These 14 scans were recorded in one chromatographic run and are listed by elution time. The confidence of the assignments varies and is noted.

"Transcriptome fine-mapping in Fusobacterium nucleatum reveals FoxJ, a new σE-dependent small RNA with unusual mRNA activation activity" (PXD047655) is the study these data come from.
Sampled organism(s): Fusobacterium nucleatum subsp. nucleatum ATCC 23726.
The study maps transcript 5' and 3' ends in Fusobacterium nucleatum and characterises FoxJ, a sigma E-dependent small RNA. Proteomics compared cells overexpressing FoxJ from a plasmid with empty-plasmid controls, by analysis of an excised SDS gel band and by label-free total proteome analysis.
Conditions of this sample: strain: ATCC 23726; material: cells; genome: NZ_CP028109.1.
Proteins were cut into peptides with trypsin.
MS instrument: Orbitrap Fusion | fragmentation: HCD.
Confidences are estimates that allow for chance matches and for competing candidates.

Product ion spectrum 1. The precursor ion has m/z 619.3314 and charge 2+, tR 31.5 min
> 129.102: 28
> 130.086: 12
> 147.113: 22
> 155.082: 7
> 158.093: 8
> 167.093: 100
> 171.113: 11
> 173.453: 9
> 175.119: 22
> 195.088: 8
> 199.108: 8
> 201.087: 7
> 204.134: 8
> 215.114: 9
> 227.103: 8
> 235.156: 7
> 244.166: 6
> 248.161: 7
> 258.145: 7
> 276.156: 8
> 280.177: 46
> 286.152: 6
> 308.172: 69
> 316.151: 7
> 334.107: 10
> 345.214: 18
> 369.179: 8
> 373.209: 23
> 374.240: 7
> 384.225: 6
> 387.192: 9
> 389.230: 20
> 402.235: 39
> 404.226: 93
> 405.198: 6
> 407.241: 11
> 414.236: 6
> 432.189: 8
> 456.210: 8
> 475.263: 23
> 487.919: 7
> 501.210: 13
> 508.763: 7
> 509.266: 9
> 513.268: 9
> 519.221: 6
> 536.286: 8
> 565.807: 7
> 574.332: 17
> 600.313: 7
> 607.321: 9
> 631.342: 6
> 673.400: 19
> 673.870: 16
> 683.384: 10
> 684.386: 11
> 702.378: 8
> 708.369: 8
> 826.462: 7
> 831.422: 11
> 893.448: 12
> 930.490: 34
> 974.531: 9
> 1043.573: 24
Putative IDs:
1) H[Carbamidomethyl]LVEATQGPTK [85%]
Matched intensity: 54%
Cleavages seen: 10 of 10
From protein: Chaperone protein DnaK (dnaK, Q8RH05)
Residues: 282-292
Measured neutral mass: 1236.648 Da
Explained peaks:
- y1-18, 129.102
- y1-17, 130.086
- y1, 147.113
- internal-GP, 155.082
- a1, 167.093
- internal-PT-28, 171.113
- internal-PT, 199.108
- internal-EA, 201.087
- y2, 248.161
- a2, 280.177
- b2, 308.172
- y3, 345.214
- y4-18, 384.225
- b3-18, 389.230
- y4, 402.235
- b3, 407.241
- y5-17, 513.268
- b4, 536.286
- b5, 607.321
- y6, 631.342
- y7, 702.378
- b6, 708.369
- y8, 831.422
- b8, 893.448
- y9, 930.490
- y10, 1043.573

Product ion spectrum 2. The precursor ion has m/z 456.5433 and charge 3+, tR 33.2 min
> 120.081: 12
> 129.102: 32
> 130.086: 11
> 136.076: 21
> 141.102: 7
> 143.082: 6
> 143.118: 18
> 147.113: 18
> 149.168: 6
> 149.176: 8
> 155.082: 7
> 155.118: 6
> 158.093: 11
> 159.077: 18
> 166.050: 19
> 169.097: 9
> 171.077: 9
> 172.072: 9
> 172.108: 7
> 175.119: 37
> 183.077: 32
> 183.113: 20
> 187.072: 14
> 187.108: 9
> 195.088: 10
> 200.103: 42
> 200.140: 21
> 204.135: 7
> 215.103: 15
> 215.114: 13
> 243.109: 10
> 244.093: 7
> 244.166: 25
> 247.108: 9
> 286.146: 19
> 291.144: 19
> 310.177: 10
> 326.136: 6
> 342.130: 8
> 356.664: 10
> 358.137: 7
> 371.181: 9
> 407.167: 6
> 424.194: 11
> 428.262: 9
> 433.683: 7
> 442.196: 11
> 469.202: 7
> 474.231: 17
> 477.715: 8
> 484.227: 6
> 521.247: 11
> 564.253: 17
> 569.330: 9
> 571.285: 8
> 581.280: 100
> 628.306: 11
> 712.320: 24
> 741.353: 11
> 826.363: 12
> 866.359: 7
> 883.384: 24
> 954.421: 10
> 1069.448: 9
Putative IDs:
1) AQVDAGNMPH[Carbamidomethyl]DR [75%]
Measured neutral mass: 1366.608 Da
Explained peaks:
- y1-17, 158.093
- internal-DA-28, 159.077
- internal-GN, 172.072
- a2, 172.108
- y1, 175.119
- b2-17, 183.077
- internal-DA, 187.072
- internal-VD-28, 187.108
- b2, 200.103
- internal-VD, 215.103
- internal-AGN, 243.109
- internal-DAG, 244.093
- y4(2+), 291.144
- y5(2+), 356.664
- internal-DAGN, 358.137
- internal-PH[Carbamidomethyl]D, 407.167
- y7-17(2+), 433.683
- y7(2+), 442.196
- y8-17(2+), 469.202
- y8(2+), 477.715
- y3, 484.227
- y4-17, 564.253
- y4, 581.280
- y5, 712.320
- y6, 826.363
- y7-17, 866.359
- y7, 883.384
- y8, 954.421
- y9, 1069.448

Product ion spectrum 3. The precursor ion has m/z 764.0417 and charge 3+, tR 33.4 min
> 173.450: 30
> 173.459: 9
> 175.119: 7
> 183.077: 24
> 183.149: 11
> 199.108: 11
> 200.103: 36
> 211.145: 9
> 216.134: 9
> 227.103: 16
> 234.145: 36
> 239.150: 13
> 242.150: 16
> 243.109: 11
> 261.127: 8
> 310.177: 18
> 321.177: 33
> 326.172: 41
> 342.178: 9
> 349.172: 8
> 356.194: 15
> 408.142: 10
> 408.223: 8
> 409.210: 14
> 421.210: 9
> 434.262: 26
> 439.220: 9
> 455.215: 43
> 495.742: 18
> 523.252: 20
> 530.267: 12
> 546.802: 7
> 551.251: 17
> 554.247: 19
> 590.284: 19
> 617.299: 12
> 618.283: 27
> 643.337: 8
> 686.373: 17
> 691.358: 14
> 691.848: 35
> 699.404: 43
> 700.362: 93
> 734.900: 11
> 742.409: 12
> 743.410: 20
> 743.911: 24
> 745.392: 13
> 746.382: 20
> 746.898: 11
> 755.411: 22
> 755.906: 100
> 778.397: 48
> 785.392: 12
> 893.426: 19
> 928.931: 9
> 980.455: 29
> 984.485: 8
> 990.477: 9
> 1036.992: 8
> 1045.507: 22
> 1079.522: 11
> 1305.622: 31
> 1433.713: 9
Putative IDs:
1) AQGGNNEGKKPEVSN[Deamidated]GATDISSK via the M+1 peak [90%]
Matched intensity: 31%
Cleavages seen: 10 of 22
From protein: Autotransporter beta-domain protein (HMPREF0397_0697, D5RBW2)
Residues: 1645-1667
Measured neutral mass: 2289.103 Da (M+1 peak)
Explained peaks:
- b2-17, 183.077
- b2, 200.103
- y2-18, 216.134
- y2, 234.145
- internal-QGG, 243.109
- y3, 321.177
- internal-PEV, 326.172
- y4, 434.262
- y8, 778.397
- y9, 893.426
- y10, 980.455
- b10, 984.485
- y21-17(2+), 1036.992
- y21(2+), 1045.507
- y11, 1079.522
- y13, 1305.622
- y14, 1433.713

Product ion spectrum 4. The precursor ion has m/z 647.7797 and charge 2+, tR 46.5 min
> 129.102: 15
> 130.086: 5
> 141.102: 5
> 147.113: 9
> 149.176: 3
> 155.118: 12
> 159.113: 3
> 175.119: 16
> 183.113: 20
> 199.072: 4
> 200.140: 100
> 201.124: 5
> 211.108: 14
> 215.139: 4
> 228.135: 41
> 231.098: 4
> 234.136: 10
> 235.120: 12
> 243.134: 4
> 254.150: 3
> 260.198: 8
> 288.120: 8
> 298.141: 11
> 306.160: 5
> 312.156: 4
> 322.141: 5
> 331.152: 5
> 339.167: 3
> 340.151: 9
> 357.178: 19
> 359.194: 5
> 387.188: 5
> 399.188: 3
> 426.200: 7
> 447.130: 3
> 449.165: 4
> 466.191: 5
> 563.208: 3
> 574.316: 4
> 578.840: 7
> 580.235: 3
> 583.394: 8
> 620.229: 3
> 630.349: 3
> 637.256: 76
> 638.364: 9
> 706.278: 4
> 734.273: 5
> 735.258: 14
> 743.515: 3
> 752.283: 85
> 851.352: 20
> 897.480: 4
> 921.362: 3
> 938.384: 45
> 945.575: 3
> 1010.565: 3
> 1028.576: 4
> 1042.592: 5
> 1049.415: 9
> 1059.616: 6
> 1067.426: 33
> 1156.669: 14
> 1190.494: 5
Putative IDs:
1) NLESVN[Deamidated]GNC[Carbamidomethyl]MR [99%]
Matched intensity: 68%
Cleavages seen: 9 of 10
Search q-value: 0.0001
From protein: LUD domain-containing protein (HMPREF0397_1652, D5REL7)
Residues: 15-25
Measured neutral mass: 1293.545 Da
Explained peaks:
- y1, 175.119
- a2, 200.140
- b2-17, 211.108
- internal-LE-28, 215.139
- b2, 228.135
- internal-LE, 243.134
- y2, 306.160
- b3-18, 339.167
- b3-17, 340.151
- b3, 357.178
- b4-18, 426.200
- internal-N[Deamidated]GNC[Carbamidomethyl], 447.130
- y3-17, 449.165
- y3, 466.191
- y4-17, 563.208
- y4, 580.235
- y5-17, 620.229
- y5, 637.256
- y6-17, 735.258
- y6, 752.283
- y7, 851.352
- y8-17, 921.362
- y8, 938.384
- y9-18, 1049.415
- y9, 1067.426

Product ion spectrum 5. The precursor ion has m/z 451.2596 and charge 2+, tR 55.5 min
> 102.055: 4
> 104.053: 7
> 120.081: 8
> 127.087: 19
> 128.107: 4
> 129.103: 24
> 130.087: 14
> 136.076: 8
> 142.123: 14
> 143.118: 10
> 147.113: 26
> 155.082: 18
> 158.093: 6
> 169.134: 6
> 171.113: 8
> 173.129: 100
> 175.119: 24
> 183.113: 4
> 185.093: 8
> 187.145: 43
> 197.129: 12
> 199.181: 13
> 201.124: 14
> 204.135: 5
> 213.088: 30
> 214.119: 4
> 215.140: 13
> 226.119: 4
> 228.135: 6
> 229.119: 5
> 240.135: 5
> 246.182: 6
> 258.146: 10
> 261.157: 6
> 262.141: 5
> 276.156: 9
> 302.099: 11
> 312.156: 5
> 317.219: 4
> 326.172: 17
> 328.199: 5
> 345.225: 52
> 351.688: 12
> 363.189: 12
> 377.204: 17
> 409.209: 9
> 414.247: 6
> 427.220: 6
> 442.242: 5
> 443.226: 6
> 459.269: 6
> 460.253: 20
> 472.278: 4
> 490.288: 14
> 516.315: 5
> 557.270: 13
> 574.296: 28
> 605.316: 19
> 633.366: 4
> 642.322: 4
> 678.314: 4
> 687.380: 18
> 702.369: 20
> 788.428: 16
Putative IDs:
1) ITINN[Deamidated]GLR [95%]
Matched intensity: 31%
Cleavages seen: 6 of 7
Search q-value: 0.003
From protein: Autotransporter domain-containing protein (HMPREF0397_1624, D5REI9)
Residues: 600-607
Measured neutral mass: 900.505 Da
Explained peaks:
- y1-17, 158.093
- y1, 175.119
- a2, 187.145
- b2-18, 197.129
- b2, 215.140
- y3-17, 328.199
- y3, 345.225
- y4-18, 442.242
- y4-17, 443.226
- y4, 460.253
- y5-17, 557.270
- y5, 574.296
- y6, 687.380
- y7, 788.428

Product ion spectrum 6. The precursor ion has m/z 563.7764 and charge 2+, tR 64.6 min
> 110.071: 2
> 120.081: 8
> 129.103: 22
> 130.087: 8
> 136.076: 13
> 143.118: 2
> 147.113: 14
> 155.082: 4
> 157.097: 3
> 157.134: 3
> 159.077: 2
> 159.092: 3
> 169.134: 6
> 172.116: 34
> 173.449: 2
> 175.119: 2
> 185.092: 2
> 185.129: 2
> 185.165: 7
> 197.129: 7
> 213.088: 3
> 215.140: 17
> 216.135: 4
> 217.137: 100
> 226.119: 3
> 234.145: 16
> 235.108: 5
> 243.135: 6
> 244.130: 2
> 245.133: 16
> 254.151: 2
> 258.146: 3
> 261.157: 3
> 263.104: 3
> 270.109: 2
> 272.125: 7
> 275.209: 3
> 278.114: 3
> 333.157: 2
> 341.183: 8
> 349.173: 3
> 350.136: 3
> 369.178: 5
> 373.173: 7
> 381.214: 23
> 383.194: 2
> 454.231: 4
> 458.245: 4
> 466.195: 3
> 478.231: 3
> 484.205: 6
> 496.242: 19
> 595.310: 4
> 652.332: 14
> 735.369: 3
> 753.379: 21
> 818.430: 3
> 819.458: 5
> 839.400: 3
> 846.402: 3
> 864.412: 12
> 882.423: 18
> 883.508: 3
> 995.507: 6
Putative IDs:
1) MLETGVDFSK [99%]
Matched intensity: 68%
Cleavages seen: 9 of 9
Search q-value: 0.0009
From protein: Heptosyltransferase (HMPREF0397_0069, D5RA34)
Residues: 177-186
Measured neutral mass: 1125.538 Da
Explained peaks:
- immonium F, 120.081
- y1-18, 129.103
- y1-17, 130.087
- y1, 147.113
- internal-GV, 157.097
- internal-TG, 159.077
- internal-LE-28, 215.140
- y2-18, 216.135
- a2, 217.137
- y2, 234.145
- internal-FS, 235.108
- internal-LE, 243.135
- b2, 245.133
- internal-TGV, 258.146
- internal-DF, 263.104
- internal-GVD, 272.125
- internal-DFS, 350.136
- internal-TGVD, 373.173
- y3, 381.214
- y4-18, 478.231
- y4, 496.242
- y5, 595.310
- y6, 652.332
- y7-18, 735.369
- y7, 753.379
- y8-18, 864.412
- y8, 882.423
- y9, 995.507

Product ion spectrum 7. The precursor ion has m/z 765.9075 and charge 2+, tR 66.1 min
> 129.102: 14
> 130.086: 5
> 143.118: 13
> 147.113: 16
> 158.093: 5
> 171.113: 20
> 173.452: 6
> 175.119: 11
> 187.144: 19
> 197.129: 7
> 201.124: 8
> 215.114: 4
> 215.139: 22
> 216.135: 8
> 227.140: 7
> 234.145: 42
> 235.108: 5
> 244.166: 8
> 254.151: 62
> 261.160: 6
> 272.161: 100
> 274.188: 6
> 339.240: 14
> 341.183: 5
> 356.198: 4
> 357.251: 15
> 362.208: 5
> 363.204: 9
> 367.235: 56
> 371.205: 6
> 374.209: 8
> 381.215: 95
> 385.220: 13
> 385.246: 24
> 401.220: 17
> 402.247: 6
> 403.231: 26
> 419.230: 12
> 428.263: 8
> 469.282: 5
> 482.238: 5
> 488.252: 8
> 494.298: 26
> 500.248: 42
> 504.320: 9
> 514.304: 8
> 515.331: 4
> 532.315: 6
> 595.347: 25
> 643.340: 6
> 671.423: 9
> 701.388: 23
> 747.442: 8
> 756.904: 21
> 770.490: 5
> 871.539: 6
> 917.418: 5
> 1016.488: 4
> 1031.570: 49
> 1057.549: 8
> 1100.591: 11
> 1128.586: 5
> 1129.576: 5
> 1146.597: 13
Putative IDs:
1) EVRN[Deamidated]C[Carbamidomethyl]TVGVIGLGR [99%]
Matched intensity: 25%
Cleavages seen: 10 of 13
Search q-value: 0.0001
From protein: 4-phosphoerythronate dehydrogenase (pdxB, D5RE86)
Residues: 145-158
Measured neutral mass: 1529.800 Da
Explained peaks:
- y1-17, 158.093
- y1, 175.119
- a2, 201.124
- y2-17, 215.114
- internal-VRN[Deamidated], 371.205
- b3, 385.220
- y4, 402.247
- b4-18, 482.238
- b4, 500.248
- y5, 515.331
- y12-17(2+), 643.340
- y7, 671.423
- y13(2+), 701.388
- precursor-18(2+), 756.904
- y8, 770.490
- y9, 871.539
- b8, 917.418
- b9, 1016.488
- y10, 1031.570
- y11-18, 1128.586
- b10, 1129.576
- y11, 1146.597

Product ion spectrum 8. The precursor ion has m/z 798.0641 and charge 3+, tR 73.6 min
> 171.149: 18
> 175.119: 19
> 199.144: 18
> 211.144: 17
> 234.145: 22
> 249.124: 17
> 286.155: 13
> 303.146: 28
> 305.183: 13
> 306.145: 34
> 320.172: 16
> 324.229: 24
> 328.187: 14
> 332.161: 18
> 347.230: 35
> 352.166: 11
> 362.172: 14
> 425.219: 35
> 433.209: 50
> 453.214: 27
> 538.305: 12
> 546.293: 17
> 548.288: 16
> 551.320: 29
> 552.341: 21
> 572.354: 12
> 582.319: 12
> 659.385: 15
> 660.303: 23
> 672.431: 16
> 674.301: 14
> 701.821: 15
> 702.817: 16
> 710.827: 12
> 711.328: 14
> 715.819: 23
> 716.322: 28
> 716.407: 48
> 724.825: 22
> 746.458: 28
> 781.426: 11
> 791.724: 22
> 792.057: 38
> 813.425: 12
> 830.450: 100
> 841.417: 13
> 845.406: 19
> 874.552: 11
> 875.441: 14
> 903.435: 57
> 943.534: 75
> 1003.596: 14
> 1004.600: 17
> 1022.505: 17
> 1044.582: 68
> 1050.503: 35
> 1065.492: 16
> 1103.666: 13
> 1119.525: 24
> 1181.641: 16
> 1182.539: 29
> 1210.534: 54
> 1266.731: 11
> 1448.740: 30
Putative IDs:
1) YRVPNGSEFC[Carbamidomethyl]HTLNGSGLAVGR via the M+1 peak [99%]
Matched intensity: 50%
Cleavages seen: 11 of 21
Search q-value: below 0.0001
From protein: Serine--tRNA ligase (serS, Q8RH11)
Residues: 366-387
Measured neutral mass: 2391.170 Da (M+1 peak)
Explained peaks:
- y1, 175.119
- b2-17, 303.146
- b2, 320.172
- y6, 572.354
- y12-18(2+), 582.319
- y7, 659.385
- b11(2+), 674.301
- b12-18(2+), 715.819
- b12-18(2+)+i, 716.322
- y8, 716.407
- b12(2+), 724.825
- precursor-18(3+), 791.724
- precursor-17(3+), 792.057
- y9-17, 813.425
- y9, 830.450
- a8, 875.441
- b8, 903.435
- y10, 943.534
- a9, 1022.505
- y11, 1044.582
- b9, 1050.503
- y12, 1181.641
- a10, 1182.539
- b10, 1210.534

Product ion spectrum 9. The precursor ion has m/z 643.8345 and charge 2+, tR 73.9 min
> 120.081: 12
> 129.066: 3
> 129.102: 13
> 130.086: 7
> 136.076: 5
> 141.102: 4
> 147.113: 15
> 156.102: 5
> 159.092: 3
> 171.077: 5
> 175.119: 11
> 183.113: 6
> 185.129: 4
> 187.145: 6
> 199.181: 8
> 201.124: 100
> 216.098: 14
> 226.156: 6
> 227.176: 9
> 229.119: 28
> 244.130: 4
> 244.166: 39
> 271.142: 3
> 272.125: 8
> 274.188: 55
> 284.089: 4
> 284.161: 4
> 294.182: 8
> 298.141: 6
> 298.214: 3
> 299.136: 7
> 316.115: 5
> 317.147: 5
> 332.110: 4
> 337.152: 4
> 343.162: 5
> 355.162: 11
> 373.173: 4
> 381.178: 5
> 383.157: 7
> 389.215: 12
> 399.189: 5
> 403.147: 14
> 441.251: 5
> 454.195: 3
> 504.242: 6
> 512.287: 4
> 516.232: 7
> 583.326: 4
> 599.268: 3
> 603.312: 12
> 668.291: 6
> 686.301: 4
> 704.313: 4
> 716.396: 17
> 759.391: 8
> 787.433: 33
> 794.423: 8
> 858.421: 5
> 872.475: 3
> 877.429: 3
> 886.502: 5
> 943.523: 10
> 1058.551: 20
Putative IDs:
1) VEN[Deamidated]GVALVDDVR [99%]
Matched intensity: 51%
Cleavages seen: 10 of 11
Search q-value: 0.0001
From protein: DNA-directed RNA polymerase subunit beta (rpoB, Q8RHI6)
Residues: 552-563
Measured neutral mass: 1285.654 Da
Explained peaks:
- y1, 175.119
- internal-AL, 185.129
- a2, 201.124
- b2, 229.119
- internal-N[Deamidated]GV, 272.125
- y2, 274.188
- internal-N[Deamidated]GVA, 343.162
- b4-18, 383.157
- y3, 389.215
- y4, 504.242
- y5, 603.312
- y6, 716.396
- y7, 787.433
- y8, 886.502
- y9, 943.523
- y10, 1058.551

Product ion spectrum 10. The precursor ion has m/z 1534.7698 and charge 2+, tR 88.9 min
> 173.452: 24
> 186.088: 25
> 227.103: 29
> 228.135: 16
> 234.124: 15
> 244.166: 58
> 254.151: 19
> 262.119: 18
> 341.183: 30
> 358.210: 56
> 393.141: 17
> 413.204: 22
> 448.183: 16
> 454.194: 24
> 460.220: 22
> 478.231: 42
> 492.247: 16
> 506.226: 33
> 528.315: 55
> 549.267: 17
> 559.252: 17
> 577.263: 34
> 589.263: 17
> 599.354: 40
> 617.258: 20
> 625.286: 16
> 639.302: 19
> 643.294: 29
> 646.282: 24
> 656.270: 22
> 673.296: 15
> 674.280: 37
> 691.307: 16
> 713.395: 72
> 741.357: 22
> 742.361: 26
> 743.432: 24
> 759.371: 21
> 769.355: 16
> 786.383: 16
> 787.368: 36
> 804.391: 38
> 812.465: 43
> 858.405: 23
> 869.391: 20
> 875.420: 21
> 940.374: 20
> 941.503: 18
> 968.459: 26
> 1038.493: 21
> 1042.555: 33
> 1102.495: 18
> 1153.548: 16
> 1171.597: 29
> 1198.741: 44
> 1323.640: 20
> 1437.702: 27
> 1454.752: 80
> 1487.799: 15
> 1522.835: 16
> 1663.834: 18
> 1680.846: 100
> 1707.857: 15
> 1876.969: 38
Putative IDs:
1) ANLN[Deamidated]GYGIASTQPVPEPSVETEVNAGINPK via the M+1 peak [80%]
2) AN[Deamidated]LNGYGIASTQPVPEPSVETEVNAGINPK via the M+1 peak [10%]
From protein: Fusobacterium outer membrane protein family (HMPREF0397_1154, D5RD69)
Residues: 26-55
Measured neutral mass: 3067.525 Da (M+1 peak)
Explained peaks for the first candidate:
- b2, 186.088
- internal-PE, 227.103
- internal-NL, 228.135
- y2, 244.166
- y3-17, 341.183
- y3, 358.210
- internal-N[Deamidated]GYG, 393.141
- internal-EPSV, 413.204
- b5-17, 454.194
- y5, 528.315
- y6, 599.354
- b6-17, 617.258
- internal-PEPSVE, 639.302
- internal-PSVETE, 643.294
- b7-18, 673.296
- b7-17, 674.280
- b7, 691.307
- y7, 713.395
- b8-18, 786.383
- b8-17, 787.368
- b8, 804.391
- y8, 812.465
- b9-17, 858.405
- b9, 875.420
- y9, 941.503
- y10, 1042.555
- y11, 1171.597
- y14, 1454.752
- y16-17, 1663.834
- y16, 1680.846
- y18, 1876.969

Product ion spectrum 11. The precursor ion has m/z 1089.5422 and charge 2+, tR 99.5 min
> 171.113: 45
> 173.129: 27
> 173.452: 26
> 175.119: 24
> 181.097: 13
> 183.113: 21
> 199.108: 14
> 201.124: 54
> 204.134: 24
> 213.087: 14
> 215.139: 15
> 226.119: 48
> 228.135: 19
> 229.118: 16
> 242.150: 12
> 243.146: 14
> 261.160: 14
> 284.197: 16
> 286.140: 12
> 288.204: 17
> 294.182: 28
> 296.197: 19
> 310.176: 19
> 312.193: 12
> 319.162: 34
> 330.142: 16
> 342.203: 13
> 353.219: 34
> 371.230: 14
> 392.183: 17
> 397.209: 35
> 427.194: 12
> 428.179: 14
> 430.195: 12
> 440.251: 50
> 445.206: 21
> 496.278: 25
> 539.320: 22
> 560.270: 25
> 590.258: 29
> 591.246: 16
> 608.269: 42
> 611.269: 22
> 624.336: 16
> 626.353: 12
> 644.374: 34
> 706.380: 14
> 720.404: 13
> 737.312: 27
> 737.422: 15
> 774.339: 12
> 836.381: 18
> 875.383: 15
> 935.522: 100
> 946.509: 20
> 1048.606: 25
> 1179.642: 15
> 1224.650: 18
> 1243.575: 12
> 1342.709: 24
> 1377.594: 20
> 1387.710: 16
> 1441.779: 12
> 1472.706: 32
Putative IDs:
1) DSNKYEVYMLPTLQVSYK [99%]
Matched intensity: 43%
Cleavages seen: 12 of 17
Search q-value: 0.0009
From protein: Major outer membrane protein (HMPREF0397_1003, D5RCR8)
Residues: 308-325
Measured neutral mass: 2177.070 Da
Explained peaks:
- internal-LPT-18, 294.182
- y2, 310.176
- internal-LPT, 312.193
- internal-YEV, 392.183
- y3, 397.209
- b4-18, 427.194
- b4-17, 428.179
- internal-PTLQ, 440.251
- b4, 445.206
- y4, 496.278
- internal-PTLQV, 539.320
- b5-18, 590.258
- b5-17, 591.246
- b5, 608.269
- y5, 624.336
- internal-PTLQVS, 626.353
- b6, 737.312
- y6, 737.422
- b7, 836.381
- y8, 935.522
- y9, 1048.606
- y10, 1179.642
- b10, 1243.575
- y11, 1342.709
- y12, 1441.779

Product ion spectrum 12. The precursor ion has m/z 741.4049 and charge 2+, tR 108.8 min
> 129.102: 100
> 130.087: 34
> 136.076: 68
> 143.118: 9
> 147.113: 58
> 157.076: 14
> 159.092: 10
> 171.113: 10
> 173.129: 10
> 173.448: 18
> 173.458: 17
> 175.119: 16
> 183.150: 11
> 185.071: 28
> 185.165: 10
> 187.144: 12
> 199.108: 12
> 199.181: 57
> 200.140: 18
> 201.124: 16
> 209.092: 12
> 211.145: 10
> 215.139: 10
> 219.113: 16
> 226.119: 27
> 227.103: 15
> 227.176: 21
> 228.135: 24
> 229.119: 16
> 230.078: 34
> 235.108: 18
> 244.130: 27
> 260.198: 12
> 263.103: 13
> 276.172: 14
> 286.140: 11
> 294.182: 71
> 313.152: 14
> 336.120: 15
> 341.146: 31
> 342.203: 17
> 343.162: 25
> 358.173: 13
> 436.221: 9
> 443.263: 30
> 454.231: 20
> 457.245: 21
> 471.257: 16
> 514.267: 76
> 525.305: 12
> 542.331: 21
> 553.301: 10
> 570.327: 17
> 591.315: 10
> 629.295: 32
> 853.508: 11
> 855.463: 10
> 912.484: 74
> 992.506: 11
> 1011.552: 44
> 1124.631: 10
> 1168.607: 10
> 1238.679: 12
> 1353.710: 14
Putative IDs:
1) KN[Deamidated]NLVGLLDGYFK [99%]
Matched intensity: 78%
Cleavages seen: 11 of 12
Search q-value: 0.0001
From protein: Formate acetyltransferase (pflB, D5RDZ7)
Residues: 671-683
Measured neutral mass: 1480.795 Da
Explained peaks:
- y1-18, 129.102
- y1-17, 130.087
- immonium Y, 136.076
- internal-GL-28, 143.118
- y1, 147.113
- internal-GL, 171.113
- internal-LL-28, 199.181
- internal-NL-28, 200.140
- internal-LD-28, 201.124
- b2-18, 226.119
- b2-17, 227.103
- internal-LL, 227.176
- internal-NL, 228.135
- internal-LD, 229.119
- internal-N[Deamidated]N, 230.078
- b2, 244.130
- y2-18, 276.172
- internal-LDG, 286.140
- y2, 294.182
- internal-DGY, 336.120
- b3-17, 341.146
- internal-LLD, 342.203
- internal-N[Deamidated]NL, 343.162
- b3, 358.173
- a4, 443.263
- b4-17, 454.231
- y3, 457.245
- b4, 471.257
- y4, 514.267
- a5, 542.331
- b5-17, 553.301
- b5, 570.327
- y5, 629.295
- b8, 853.508
- y7, 855.463
- y8, 912.484
- y9, 1011.552
- y10, 1124.631
- y11, 1238.679
- y12, 1353.710

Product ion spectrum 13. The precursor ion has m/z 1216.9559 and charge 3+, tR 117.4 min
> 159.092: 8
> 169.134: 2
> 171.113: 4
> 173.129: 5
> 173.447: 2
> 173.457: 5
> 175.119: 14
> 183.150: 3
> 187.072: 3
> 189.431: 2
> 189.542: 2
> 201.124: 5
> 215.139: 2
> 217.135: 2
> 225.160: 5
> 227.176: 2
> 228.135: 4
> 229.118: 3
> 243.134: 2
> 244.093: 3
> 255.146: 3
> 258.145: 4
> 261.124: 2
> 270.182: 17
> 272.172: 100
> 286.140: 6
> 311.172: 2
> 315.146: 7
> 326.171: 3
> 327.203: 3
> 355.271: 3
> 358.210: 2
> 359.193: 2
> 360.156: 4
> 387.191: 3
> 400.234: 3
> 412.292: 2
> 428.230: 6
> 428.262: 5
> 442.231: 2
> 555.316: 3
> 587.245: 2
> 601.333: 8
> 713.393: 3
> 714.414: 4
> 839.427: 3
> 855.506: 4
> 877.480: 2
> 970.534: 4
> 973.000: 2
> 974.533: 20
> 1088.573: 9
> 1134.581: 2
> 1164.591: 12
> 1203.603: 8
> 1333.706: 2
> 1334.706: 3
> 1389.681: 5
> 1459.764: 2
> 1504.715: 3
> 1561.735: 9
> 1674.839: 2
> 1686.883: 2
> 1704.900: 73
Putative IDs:
1) SIGEVPFDAPC[Carbamidomethyl]GAALLLM[Oxidation]NNNIYSIN[Deamidated]GEIKPGVR via the M+2 peak [60%]
Measured neutral mass: 3647.846 Da (M+2 peak)
Explained peaks:
- a2, 173.129
- y1, 175.119
- b2, 201.124
- b3, 258.145
- a4, 359.193
- b4, 387.191
- y4, 428.262
- y8, 855.506
- y9, 970.534
- y12, 1333.706
- y12+i, 1334.706

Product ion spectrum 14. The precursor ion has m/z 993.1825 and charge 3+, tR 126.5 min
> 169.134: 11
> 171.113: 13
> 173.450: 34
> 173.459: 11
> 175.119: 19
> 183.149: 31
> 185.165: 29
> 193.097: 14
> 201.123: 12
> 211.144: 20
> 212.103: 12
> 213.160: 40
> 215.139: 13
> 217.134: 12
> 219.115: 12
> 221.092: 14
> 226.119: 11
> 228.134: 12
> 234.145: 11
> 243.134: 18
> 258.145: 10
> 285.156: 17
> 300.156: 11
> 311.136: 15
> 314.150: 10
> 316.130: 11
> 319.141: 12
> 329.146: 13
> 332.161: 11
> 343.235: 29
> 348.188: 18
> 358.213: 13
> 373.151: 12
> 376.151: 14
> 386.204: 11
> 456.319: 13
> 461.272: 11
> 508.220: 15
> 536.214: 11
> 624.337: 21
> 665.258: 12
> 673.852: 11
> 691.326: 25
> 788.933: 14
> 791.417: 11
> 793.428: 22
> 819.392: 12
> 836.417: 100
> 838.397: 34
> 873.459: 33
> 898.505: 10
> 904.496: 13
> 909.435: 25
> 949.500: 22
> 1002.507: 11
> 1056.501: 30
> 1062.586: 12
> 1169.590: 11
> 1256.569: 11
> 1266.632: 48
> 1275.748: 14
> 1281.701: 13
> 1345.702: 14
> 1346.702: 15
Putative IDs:
1) IGNFMN[Deamidated]GEVHGVPTFTPFSVIFNVKPK [45%]
2) VTINSGISVTSNAGKGLSQGSIKDTVDNSK [5%]
Measured neutral mass: 2976.526 Da
Explained peaks for the first candidate:
- b2, 171.113
- b3, 285.156
- y6-17(2+), 358.213
- b12, 1256.569
- y11, 1275.748